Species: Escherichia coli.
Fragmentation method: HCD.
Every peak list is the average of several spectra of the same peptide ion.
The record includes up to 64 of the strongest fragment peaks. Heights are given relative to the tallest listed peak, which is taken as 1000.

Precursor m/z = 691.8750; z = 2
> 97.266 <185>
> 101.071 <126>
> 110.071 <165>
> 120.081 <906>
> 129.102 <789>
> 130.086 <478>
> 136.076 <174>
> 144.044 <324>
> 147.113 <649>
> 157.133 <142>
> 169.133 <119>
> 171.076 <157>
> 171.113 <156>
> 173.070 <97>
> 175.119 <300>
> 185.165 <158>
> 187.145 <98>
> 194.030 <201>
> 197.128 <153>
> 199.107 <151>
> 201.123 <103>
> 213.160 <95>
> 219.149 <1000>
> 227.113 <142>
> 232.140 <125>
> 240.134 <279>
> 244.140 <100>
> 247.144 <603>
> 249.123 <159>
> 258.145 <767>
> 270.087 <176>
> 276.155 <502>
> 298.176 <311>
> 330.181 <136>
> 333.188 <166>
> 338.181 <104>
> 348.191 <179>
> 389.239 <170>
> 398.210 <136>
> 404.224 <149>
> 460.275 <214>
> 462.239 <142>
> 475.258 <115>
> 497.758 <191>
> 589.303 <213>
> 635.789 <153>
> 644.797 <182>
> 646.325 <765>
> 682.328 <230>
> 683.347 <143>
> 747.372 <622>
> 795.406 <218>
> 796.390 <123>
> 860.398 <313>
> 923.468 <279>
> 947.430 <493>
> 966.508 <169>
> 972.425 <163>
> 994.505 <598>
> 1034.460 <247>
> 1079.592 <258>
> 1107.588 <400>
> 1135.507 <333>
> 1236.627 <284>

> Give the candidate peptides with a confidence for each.
SRFYQLQAIEK
Confidence: 99%

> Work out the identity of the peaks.
y(1) at 147.113 | y(2) at 276.155 | y(3) at 389.239 | y(4) at 460.275 | b(2) at 244.140 | b(5) at 682.328 | b(6) at 795.406 | b(6)++ at 398.210 | b(7) at 923.468 | b(7)++ at 462.239 | b(8) at 994.505 | b(8)++ at 497.758 | b(9) at 1107.588 | b(10) at 1236.627 | y(1)-H2O at 129.102 | y(1)-NH3 at 130.086 | y(2)-H2O at 258.145 | b(2)-NH3 at 227.113 | a(8) at 966.508 | a(9) at 1079.592 | imm. Q at 101.071 | imm. F at 120.081 | imm. Y at 136.076

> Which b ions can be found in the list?
b2, b5, b6, b7, b8, b9 and b10.

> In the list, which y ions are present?
y1, y2, y3 and y4.

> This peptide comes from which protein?
GTPase HflX (hflX, P25519), residues 381 to 391.